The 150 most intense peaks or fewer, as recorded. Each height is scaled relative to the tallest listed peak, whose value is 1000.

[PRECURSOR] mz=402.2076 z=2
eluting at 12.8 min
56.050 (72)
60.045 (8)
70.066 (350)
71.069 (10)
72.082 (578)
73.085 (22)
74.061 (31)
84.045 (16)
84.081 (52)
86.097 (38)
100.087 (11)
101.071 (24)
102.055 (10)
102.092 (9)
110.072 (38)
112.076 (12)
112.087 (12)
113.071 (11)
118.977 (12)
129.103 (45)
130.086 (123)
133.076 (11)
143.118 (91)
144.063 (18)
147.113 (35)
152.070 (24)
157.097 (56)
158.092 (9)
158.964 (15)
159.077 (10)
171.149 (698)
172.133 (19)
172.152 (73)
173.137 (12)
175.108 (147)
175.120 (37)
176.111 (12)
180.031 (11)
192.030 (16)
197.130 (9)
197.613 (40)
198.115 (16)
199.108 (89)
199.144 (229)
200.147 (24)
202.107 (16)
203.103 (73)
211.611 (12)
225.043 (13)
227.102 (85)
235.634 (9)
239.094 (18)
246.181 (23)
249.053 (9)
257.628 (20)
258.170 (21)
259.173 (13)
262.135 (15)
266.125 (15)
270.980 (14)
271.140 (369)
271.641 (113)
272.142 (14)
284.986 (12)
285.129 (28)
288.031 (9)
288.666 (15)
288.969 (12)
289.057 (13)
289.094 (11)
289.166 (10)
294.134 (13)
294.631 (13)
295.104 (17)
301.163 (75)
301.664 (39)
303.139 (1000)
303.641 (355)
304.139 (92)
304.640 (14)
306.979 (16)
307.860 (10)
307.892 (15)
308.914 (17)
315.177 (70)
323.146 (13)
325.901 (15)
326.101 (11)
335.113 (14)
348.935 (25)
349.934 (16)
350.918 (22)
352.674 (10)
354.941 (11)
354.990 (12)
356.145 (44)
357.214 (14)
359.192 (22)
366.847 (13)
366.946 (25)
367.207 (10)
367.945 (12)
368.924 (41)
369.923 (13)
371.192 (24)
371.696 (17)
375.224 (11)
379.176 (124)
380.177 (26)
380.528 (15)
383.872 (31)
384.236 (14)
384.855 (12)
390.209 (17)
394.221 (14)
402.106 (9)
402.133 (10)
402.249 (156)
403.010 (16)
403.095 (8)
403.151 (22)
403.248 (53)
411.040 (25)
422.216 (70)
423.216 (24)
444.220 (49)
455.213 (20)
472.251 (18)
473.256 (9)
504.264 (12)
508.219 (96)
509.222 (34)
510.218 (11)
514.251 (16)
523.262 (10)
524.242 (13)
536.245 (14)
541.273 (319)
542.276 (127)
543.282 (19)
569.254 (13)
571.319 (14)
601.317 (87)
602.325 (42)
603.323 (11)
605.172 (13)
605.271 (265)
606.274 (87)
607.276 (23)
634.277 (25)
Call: VVPEGM[+15.9949]R (more likely than not, 75%)
Observed mass: 802.401 Da
Identified fragments:
175.120 y1+
379.176 y3+
508.219 y4+
605.271 y5+
303.139 y5++
352.674 y6++
199.144 b2+
158.092 y1-NH3+
315.177 y3-CH4SO+
444.220 y4-CH4SO+
541.273 y5-CH4SO+
271.140 y5-CH4SO++
294.134 y5-H2O++
171.149 a2+
197.130 int(VP)
199.108 int(PE-CO)
227.102 int(PE)
70.066 P immonium
72.082 V immonium
84.045 E-H2O immonium
102.055 E immonium
112.087 R-NH3 immonium
71.069 P immonium M+1
73.085 V immonium M+1
172.152 a2+ M+1
200.147 b2+ M+1
271.641 y5-CH4SO++ M+1
272.142 y5-CH4SO++ M+2
303.641 y5++ M+1
304.139 y5++ M+2
304.640 y5++ M+3
380.177 y3+ M+1
509.222 y4+ M+1
542.276 y5-CH4SO+ M+1
543.282 y5-CH4SO+ M+2
606.274 y5+ M+1
607.276 y5+ M+2

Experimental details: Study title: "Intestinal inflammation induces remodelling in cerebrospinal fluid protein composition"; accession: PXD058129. Sampled organism(s): Mus musculus. The sample: material: cerebrospinal fluid; extract: ENRICH-iST bead enrichment. enzyme=trypsin. Acquired on Q Exactive.